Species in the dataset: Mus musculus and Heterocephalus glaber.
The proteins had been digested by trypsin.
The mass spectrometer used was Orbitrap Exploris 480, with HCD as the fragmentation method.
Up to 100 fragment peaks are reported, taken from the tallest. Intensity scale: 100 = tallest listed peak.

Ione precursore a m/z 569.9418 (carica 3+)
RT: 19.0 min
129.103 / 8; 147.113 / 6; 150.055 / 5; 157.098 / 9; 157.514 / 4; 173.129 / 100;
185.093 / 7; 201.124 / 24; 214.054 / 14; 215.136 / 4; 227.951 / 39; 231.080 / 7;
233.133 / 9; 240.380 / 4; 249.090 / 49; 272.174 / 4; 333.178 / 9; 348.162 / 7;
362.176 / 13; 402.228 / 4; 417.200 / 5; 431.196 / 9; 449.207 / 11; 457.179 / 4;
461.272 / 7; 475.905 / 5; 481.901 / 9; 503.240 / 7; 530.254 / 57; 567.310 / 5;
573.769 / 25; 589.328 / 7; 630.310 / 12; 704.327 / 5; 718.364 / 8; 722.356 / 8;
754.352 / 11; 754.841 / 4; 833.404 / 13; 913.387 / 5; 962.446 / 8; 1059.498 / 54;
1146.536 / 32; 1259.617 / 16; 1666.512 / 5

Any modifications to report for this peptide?
Reportable modification: yes; oxidation on M4.

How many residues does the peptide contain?
Residues: 15.

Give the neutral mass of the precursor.
Taking the proton mass 1.00728 off the m/z and then multiplying by 3 gives 1706.804 Da.

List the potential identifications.
1. TVTM(ox)ISPEDEQKGEK, 99%

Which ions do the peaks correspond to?
173.129  a2
530.254  y9++
1059.498  y9
249.090  int TM(ox)
1146.536  y10
573.769  y10++
201.124  b2
1259.617  y11
833.404  y7
362.176  int TM(ox)I
630.310  y11++
449.207  b4
754.352  y13++
157.098  int SP-CO
431.196  b4-H2O
333.178  y3
129.103  y1-H2O
722.356  y13-CH4SO++
962.446  y8
185.093  int SP
461.272  y4
348.162  int VTM(ox)
589.328  y5
503.240  y13+++
231.080  int TM(ox)-H2O
147.113  y1
417.200  y7++